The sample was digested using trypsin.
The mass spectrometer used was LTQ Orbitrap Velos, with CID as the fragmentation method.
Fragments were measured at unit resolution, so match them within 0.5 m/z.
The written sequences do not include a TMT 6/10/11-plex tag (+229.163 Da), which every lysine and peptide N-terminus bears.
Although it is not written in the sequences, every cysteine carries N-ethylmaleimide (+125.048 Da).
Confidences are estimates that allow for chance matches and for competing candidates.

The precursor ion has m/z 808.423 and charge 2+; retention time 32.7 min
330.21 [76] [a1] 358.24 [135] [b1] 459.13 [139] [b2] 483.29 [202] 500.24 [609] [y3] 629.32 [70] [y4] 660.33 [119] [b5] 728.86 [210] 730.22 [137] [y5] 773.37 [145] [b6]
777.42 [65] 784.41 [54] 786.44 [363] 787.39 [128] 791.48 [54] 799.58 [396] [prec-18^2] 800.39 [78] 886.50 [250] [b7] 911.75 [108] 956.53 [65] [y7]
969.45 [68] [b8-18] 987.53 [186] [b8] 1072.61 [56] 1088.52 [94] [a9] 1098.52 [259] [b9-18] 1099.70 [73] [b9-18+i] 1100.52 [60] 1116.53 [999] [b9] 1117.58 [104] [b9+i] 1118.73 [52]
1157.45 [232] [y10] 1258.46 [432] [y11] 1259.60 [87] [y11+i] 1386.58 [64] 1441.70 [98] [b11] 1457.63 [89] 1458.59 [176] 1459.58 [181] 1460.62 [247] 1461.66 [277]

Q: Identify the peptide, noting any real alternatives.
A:
1. QTGGSLLTEPCR - 99%

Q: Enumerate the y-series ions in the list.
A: y3, y4, y5, y7, y10 and y11.

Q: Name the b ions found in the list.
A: b1, b2, b5, b6, b7, b8, b9 and b11.

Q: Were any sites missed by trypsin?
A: No missed cleavages.